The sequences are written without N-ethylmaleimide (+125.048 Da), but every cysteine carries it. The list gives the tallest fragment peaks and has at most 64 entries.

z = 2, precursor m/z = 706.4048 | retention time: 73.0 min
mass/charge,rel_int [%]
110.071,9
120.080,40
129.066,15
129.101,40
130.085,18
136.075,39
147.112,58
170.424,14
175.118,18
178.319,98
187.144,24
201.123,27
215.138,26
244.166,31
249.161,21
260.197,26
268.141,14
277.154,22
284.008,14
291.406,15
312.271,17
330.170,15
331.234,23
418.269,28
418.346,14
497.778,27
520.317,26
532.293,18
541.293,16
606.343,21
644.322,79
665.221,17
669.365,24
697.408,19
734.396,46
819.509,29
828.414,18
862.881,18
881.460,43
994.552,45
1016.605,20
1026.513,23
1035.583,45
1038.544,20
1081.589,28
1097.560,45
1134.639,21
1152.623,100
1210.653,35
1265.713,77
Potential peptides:
1. [Gln->pyro-Glu]-QRQPIQFISALK: 99%
Molecular formula: C65H106N18O17; Matched intensity: 48%; Bond coverage: 9 of 11; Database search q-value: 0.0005; Observed mass: 1410.795 Da; Residues whose order the peaks leave open: Q1-R2, P4-I5
Fragment ions:
147.112 y1
260.197 y2
331.234 y3
418.269 y4
1016.605 y9
268.141 b2
606.343 b5
734.396 b6
881.460 b7
994.552 b8
497.778 b8++
1081.589 b9
541.293 b9++
1152.623 b10
1265.713 b11
129.101 y1-H2O
130.085 y1-NH3
532.293 b9-H2O++
697.408 p-H2O++
201.123 internal IS
120.080 immonium F

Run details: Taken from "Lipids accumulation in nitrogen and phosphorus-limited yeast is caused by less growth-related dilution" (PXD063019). The study covers Yarrowia lipolytica and Rhodotorula toruloides. The sample: strain: IFO0880; material: cells; method: label-free data-dependent acquisition, Orbitrap Fusion Lumos. The digesting enzyme was trypsin. The data were collected using HCD fragmentation.